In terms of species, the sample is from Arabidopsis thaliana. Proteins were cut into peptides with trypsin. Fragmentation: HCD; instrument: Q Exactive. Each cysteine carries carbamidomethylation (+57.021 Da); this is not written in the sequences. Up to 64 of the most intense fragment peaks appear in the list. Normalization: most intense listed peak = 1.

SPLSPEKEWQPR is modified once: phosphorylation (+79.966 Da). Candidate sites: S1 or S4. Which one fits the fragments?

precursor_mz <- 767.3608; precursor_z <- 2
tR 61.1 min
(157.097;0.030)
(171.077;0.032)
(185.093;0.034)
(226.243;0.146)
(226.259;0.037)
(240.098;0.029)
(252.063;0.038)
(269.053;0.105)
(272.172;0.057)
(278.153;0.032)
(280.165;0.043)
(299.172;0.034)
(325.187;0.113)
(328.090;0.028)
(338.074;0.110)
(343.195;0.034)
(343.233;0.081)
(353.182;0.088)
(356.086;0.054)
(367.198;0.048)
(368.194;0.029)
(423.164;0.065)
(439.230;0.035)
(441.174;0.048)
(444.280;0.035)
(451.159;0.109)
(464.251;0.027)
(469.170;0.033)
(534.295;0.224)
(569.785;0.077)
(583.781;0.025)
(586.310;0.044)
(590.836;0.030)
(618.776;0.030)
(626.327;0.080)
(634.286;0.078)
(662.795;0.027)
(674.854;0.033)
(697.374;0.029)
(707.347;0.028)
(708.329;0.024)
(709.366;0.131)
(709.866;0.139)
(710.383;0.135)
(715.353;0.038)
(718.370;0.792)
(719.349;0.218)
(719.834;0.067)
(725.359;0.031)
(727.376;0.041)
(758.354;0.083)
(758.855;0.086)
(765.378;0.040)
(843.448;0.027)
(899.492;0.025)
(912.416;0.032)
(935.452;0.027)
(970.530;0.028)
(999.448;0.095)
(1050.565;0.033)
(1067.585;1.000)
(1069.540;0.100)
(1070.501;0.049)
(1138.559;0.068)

S4 fits b2 at 185.093 and y9++ at 618.776; the alternative, S1, fails to. Site assignment: S4 (SPLS(+79.97)PEKEWQPR).

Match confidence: 99%
Fragment annotation:
272.172,y2
586.310,y4
715.353,y5
843.448,y6
1069.540,y8
618.776,y9++
185.093,b2
1138.559,y9-H3PO4
569.785,y9-H3PO4++
626.327,y10-H3PO4++
674.854,y11-H3PO4++
280.165,b3-H2O
367.198,b4-H3PO4
464.251,b5-H3PO4
157.097,a2
718.370,precursor-H3PO4++
758.354,precursor-H2O++
758.855,precursor-H2O++ iso1